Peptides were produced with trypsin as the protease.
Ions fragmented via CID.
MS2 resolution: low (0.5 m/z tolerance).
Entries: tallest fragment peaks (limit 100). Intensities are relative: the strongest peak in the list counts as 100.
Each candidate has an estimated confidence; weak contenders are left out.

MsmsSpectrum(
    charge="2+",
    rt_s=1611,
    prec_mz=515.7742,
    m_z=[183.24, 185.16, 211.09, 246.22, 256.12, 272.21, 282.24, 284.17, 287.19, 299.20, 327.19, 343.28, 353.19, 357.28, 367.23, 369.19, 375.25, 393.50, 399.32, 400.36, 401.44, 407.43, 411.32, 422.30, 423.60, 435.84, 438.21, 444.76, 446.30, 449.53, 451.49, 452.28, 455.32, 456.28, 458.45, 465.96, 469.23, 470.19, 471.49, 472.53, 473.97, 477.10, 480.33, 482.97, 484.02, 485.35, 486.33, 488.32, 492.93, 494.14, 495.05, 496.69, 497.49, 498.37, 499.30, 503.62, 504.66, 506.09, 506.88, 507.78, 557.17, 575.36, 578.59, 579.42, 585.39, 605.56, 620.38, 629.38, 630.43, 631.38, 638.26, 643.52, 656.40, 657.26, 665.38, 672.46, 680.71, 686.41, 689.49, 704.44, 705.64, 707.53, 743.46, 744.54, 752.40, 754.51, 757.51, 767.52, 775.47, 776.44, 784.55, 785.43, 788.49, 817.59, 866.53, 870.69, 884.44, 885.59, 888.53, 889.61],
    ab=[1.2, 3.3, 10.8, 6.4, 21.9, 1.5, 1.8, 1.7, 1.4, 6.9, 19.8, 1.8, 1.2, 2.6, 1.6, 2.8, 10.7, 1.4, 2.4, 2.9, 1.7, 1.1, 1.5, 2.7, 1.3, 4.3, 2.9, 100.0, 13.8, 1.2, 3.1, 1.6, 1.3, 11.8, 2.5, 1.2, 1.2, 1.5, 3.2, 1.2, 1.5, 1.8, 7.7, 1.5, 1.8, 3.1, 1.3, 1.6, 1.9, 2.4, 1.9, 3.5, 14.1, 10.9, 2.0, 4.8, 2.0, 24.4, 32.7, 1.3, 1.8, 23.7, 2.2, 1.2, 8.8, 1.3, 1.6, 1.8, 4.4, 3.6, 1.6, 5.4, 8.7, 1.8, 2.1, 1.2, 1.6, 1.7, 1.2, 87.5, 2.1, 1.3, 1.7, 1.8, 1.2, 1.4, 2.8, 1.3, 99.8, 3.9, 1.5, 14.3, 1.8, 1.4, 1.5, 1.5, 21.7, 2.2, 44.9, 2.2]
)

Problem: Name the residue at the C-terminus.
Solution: Lysine, symbol K.

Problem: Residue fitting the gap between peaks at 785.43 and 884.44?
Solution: The observed gap, 99.01, agrees with the residue mass of valine (V), 99.07.

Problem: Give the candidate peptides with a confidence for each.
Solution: AALAEEAEVK - 99%

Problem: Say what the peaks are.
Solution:
y2+ 246.22
b3+ 256.12
a4+ 299.20
b4+ 327.19
y3-H2O+ 357.28
y3+ 375.25
b5-H2O+ 438.21
y8++ 444.76
y4+ 446.30
b5+ 456.28
y9++ 480.33
prec-H2O++ 506.88
y5+ 575.36
b6+ 585.39
b7+ 656.40
b7+ M+1 657.26
y6+ 704.44
y6+ M+1 705.64
y7+ 775.47
y7+ M+1 776.44
b8+ 785.43
b9+ 884.44
b9+ M+1 885.59
y8+ 888.53
y8+ M+1 889.61